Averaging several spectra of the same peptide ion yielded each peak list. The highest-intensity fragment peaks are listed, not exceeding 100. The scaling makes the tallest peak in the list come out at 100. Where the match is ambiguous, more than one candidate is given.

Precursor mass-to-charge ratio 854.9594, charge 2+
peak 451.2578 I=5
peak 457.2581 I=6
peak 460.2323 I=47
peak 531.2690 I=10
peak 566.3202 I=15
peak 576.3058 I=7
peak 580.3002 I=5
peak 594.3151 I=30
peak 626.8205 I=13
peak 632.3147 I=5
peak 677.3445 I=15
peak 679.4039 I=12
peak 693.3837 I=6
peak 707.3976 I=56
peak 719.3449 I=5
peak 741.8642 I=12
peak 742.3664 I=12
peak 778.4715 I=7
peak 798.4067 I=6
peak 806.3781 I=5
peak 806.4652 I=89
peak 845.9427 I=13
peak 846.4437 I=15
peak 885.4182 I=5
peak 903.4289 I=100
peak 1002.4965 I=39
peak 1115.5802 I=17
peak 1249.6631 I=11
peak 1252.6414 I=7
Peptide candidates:
1. LLETHLVPSSTAPESK - 99%
PTMs: none
Share of listed intensity explained: 98%
Fragment matches: internal-THLV = 451.2578, b4 = 457.2581, y4 = 460.2323, y5 = 531.2690, a5 = 566.3202, b5-H2O = 576.3058, b5 = 594.3151, y12²⁺ = 626.8205, y6 = 632.3147, y13²⁺ = 677.3445, a6 = 679.4039, b6 = 707.3976, y7 = 719.3449, y14²⁺ = 741.8642, y14²⁺ iso1 = 742.3664, a7 = 778.4715, y15²⁺ = 798.4067, y8 = 806.3781, b7 = 806.4652, p-H2O²⁺ = 845.9427, p-H2O²⁺ iso1 = 846.4437, y9-H2O = 885.4182, y9 = 903.4289, y10 = 1002.4965, y11 = 1115.5802, b12 = 1249.6631, y12 = 1252.6414

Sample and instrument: The sample analysed here came from Zea mays. Method used for fragmentation: CID.